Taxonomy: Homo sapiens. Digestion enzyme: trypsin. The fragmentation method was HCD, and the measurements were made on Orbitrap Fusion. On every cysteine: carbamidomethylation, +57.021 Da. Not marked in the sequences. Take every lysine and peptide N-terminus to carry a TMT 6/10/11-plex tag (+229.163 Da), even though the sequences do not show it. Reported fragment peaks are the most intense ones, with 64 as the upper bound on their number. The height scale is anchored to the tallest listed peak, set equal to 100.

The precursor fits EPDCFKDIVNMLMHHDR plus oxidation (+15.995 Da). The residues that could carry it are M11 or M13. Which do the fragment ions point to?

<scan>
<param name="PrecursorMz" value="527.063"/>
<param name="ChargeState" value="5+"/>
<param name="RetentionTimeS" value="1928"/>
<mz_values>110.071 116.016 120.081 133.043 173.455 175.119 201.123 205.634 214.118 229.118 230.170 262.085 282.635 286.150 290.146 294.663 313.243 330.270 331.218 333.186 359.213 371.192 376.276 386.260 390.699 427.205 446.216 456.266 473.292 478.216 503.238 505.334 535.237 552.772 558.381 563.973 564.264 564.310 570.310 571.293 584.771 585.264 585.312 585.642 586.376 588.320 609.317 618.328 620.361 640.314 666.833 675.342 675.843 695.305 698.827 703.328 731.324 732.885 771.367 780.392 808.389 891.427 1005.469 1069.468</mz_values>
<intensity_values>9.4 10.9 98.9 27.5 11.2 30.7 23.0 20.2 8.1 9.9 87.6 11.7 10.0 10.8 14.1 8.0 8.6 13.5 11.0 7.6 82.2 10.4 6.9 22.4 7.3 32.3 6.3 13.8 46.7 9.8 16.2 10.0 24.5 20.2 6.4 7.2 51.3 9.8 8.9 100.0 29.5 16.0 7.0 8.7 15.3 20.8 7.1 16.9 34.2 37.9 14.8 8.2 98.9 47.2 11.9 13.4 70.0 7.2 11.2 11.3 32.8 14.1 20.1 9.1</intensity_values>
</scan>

y5 at 695.305 and y6 at 808.389 will fit M11 but will not fit M13. It is on M11, making the peptide EPDCFKDIVNM[+15.9949]LMHHDR.

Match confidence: 0.99
Peak assignments: Imm-H (110.07), Imm-F (120.08), Imm-C(cam) (133.04), y1 (175.12), int DI-28 (201.12), int VN (214.12), int DI (229.12), whole tag (230.17), int NM[+15.9949] (262.09), y4^2+ (282.64), y2 (290.15), a1 (331.22), b1 (359.21), y3 (427.21), y7-64^2+ (446.22), b2 (456.27), int KD (473.29), y7^2+ (478.22), y8-64^2+ (503.24), int FK (505.33), y8^2+ (535.24), y9-64^2+ (552.77), y4 (564.26), b3 (571.29), y9^2+ (584.77), y12^3+ (585.31), y12^3+ isotope (585.64), int KDI (586.38), b6-18^2+ (609.32), b6^2+ (618.33), int FKD (620.36), b7-18^2+ (666.83), b7^2+ (675.84), y5 (695.31), y11^2+ (698.83), a4 (703.33), b4 (731.32), int DCFK (780.39), y6 (808.39), y7-64 (891.43), y8-64 (1005.47), y8 (1069.47)